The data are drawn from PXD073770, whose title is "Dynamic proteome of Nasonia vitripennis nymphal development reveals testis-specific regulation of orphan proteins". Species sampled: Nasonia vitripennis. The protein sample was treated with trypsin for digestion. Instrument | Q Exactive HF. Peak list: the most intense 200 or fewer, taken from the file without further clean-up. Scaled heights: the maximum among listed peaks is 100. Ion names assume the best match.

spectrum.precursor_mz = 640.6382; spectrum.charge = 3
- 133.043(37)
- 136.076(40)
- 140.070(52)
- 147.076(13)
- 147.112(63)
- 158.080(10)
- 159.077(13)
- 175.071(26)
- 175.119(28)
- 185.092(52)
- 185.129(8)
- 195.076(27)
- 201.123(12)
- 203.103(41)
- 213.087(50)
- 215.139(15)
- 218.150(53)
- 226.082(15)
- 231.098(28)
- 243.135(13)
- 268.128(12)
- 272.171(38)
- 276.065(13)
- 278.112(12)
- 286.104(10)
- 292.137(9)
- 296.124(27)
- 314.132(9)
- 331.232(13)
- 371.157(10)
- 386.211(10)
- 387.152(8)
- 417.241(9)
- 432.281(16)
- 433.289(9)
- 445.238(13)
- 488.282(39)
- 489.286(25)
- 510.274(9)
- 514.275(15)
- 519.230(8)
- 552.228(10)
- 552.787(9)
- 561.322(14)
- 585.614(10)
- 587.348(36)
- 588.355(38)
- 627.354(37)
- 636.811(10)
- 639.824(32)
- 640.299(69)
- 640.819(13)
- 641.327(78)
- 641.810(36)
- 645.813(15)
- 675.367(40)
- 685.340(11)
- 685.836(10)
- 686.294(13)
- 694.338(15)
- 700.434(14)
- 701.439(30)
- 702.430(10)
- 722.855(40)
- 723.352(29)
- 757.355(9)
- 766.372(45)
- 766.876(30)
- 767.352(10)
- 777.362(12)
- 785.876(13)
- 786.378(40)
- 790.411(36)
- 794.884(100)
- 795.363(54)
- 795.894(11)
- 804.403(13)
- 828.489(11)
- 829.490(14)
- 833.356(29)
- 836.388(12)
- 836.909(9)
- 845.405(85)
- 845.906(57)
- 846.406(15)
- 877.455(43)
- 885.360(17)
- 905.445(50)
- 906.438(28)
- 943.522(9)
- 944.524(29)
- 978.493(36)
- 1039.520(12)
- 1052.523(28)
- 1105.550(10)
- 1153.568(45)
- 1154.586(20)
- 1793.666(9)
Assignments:
m/z 147.112: y1 +K
m/z 218.150: y2 +A
m/z 331.232: y3 +I
m/z 432.281: y4 +T
m/z 561.322: y5 +E
m/z 675.367: y6 +N
m/z 804.403: y7 +E
m/z 905.445: y8 +T
m/z 1052.523: y9 +F
m/z 1153.568: y10 +T
m/z 645.813: y11(2+) +H
m/z 694.338: y12(2+) +P
m/z 722.855: y13(2+) +G
m/z 766.372: y14(2+) +S
m/z 794.884: y15(2+) +G
m/z 845.405: y16(2+) +T
m/z 231.098: b2 +ET
m/z 201.123: y2-NH3
m/z 636.811: y11-H2O(2+)
m/z 685.340: y12-H2O(2+)
m/z 757.355: y14-H2O(2+)
m/z 785.876: y15-H2O(2+)
m/z 786.378: y15-NH3(2+)
m/z 213.087: b2-H2O
m/z 314.132: b3-H2O
m/z 371.157: b4-H2O
m/z 203.103: a2
m/z 159.077: int. TG
m/z 185.129: int. IA
m/z 215.139: int. TI
m/z 292.137: int. GPH
m/z 685.836: y12-H2O(2+) M+1
m/z 723.352: y13(2+) M+1
m/z 766.876: y14(2+) M+1
m/z 845.906: y16(2+) M+1
m/z 846.406: y16(2+) M+2
Proposed peptide: ETTGSGPHTFTENETIAK
P(correct): 99%
Other contenders: n/a
Chemical formula: C81H126N22O32
Precursor error: +1.0 ppm
Share of listed intensity explained: 43%
Bond coverage: 16 of 17
Observed mass: 1918.893 Da
Order not fixed by the main ion series: E1-T2
Probable co-eluting peptide: SSC(cam)DQLVANGVK, charge 2, m/z 639.31; its peaks: b2 175.071, y4 417.241, y5 488.282, y6 587.348, y7 700.434, y8 828.489, y9 943.522